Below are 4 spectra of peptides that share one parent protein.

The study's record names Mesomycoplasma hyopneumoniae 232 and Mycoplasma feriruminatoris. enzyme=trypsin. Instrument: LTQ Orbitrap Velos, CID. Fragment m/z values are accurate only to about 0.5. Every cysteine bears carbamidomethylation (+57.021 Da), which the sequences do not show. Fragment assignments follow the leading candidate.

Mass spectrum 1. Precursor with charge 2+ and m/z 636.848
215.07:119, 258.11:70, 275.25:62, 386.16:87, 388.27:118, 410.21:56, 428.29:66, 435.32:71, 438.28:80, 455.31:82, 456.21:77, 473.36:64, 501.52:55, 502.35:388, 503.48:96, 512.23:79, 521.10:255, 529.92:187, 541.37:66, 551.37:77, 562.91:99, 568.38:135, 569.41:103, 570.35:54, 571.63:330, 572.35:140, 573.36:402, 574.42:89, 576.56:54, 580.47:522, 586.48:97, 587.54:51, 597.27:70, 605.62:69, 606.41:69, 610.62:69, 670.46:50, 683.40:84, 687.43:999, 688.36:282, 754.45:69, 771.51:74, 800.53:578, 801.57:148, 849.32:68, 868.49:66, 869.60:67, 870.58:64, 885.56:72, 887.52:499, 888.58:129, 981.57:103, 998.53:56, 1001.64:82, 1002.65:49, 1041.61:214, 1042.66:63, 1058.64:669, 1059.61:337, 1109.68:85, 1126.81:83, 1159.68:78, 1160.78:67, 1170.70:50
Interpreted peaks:
- 687.43: y6+
- 1058.64: y10+
- 800.53: y7+
- 580.47: y11++
- 887.52: y8+
- 573.36: y5+
- 502.35: y4+
- 1059.61: y10+ isotope
- 688.36: y6+ isotope
- 1041.61: y10-NH3+
- 529.92: y10++
- 801.57: y7+ isotope
- 568.38: b6-H2O+
- 888.58: y8+ isotope
- 215.07: b2+
- 388.27: y3+
- 981.57: b10-NH3+
- 586.48: b6+
- 503.48: y4+ isotope
- 574.42: y5+ isotope
- 386.16: b4+
- 1109.68: b11-NH3+
- 683.40: b7-NH3+
- 455.31: b5-H2O+
- 1001.64: y9+
- 1159.68: y11+
- 771.51: b8+
- 885.56: b9+
- 258.11: y2-NH3+
- 754.45: b8-NH3+
- 1160.78: y11+ isotope
- 869.60: y8-H2O+
- 868.49: b9-NH3+
- 473.36: b5+
- 1042.66: y10-NH3+ isotope
- 275.25: y2+
- 998.53: b10+
- 501.52: y9++
- 670.46: y6-NH3+
- 1002.65: y9+ isotope
Top candidate: ITGNSLNANLQK, 0.99

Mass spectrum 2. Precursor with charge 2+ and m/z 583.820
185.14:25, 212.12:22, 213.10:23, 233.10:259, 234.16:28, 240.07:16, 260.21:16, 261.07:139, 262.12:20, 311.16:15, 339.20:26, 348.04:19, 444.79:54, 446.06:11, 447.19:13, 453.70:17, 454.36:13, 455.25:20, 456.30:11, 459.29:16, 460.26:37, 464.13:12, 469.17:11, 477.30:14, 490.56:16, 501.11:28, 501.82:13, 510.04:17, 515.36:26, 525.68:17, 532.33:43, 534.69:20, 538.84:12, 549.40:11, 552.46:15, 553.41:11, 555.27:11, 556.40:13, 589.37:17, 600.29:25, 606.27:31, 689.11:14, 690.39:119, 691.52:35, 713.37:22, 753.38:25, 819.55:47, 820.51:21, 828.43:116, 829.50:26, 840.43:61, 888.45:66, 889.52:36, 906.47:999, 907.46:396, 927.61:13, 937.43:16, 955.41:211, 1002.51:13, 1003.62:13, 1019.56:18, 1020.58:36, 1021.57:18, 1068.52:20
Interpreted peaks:
- 906.47: y8+
- 233.10: a2+
- 261.07: b2+
- 690.39: y6+
- 888.45: y8-H2O+
- 819.55: y7+
- 460.26: y4+
- 1020.58: b9+
- 691.52: y6+ isotope
- 820.51: y7+ isotope
- 1021.57: b9+ isotope
Top candidate: FISETESLIK, 0.99

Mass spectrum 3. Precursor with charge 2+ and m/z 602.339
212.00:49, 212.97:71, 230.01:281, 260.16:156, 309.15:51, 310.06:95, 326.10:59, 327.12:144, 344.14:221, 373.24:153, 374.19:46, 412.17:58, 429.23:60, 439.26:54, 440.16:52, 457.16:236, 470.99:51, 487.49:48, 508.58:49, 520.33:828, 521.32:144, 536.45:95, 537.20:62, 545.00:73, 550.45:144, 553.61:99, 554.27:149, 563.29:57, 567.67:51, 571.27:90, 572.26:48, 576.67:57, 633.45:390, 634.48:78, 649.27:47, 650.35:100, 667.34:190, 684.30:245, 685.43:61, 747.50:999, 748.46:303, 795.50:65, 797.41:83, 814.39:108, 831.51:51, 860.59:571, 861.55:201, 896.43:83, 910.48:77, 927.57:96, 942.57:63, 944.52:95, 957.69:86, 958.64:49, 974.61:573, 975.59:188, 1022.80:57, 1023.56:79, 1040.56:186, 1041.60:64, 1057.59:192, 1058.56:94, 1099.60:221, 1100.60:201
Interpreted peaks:
- 747.50: y6+
- 520.33: y4+
- 974.61: y8+
- 860.59: y7+
- 633.45: y5+
- 748.46: y6+ isotope
- 230.01: b2+
- 684.30: b6+
- 457.16: b4+
- 344.14: b3+
- 861.55: y7+ isotope
- 1057.59: b9+
- 667.34: b6-NH3+
- 975.59: y8+ isotope
- 1040.56: b9-NH3+
- 260.16: y2+
- 373.24: y3+
- 554.27: b5-NH3+
- 521.32: y4+ isotope
- 327.12: b3-NH3+
- 814.39: b7-NH3+
- 944.52: b8+
- 536.45: y9-H2O++
- 1058.56: b9+ isotope
- 571.27: b5+
- 634.48: y5+ isotope
- 212.97: b2-NH3+
- 1041.60: b9-NH3+ isotope
- 685.43: b6+ isotope
- 429.23: a4+
- 326.10: b3-H2O+
- 439.26: b4-H2O+
- 831.51: b7+
- 212.00: b2-H2O+
Top candidate: NDNLNIFLIK, 0.99

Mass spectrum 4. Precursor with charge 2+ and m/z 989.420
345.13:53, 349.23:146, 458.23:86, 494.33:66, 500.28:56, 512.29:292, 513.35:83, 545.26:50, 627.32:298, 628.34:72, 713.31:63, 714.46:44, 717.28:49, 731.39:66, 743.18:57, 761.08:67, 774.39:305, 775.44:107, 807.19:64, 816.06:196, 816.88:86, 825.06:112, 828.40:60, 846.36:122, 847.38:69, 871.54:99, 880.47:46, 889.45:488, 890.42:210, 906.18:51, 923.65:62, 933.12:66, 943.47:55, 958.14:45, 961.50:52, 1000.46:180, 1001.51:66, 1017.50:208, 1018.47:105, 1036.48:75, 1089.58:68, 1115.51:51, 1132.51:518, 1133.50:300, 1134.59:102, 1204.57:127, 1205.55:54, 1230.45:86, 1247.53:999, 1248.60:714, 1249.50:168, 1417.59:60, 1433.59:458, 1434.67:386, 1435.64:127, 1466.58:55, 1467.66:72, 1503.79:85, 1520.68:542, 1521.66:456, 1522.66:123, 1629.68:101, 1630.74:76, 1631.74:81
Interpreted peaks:
- 1247.53: y10+
- 1248.60: y10+ isotope
- 1520.68: y12+
- 1132.51: y9+
- 889.45: y7+
- 1433.59: y11+
- 1521.66: y12+ isotope
- 1434.67: y11+ isotope
- 774.39: y6+
- 1133.50: y9+ isotope
- 627.32: y5+
- 512.29: y4+
- 890.42: y7+ isotope
- 1017.50: y8+
- 816.06: y13-H2O++
- 1000.46: y8-NH3+
- 349.23: y3+
- 1204.57: b10+
- 846.36: b7+
- 825.06: y13++
- 775.44: y6+ isotope
- 1018.47: y8+ isotope
- 1629.68: b13+
- 1230.45: y10-NH3+
- 458.23: b4+
- 513.35: y4+ isotope
- 628.34: y5+ isotope
- 847.38: b7+ isotope
- 1089.58: b9+
- 761.08: y12++
- 933.12: y15++
- 494.33: y4-H2O+
- 731.39: b6+
- 1001.51: y8-NH3+ isotope
- 713.31: b6-H2O+
- 828.40: b7-H2O+
- 500.28: y8-H2O++
- 1466.58: b12+
- 943.47: b8-H2O+
- 1205.55: b10+ isotope
- 961.50: b8+
- 1115.51: y9-NH3+
- 545.26: b5+
- 717.28: y11++
- 880.47: y14-H2O++
Top candidate: ISEQSWDDQDFDYTTK, 0.99

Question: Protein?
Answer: Uncharacterized protein (mhp366, Q600T8, Mesomycoplasma hyopneumoniae).

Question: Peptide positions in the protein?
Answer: NDNLNIFLIK (180-189), ITGNSLNANLQK (286-297), FISETESLIK (378-387), ISEQSWDDQDFDYTTK (433-448).

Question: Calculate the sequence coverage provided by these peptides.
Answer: Sequence coverage is 9% (48 of 555 residues).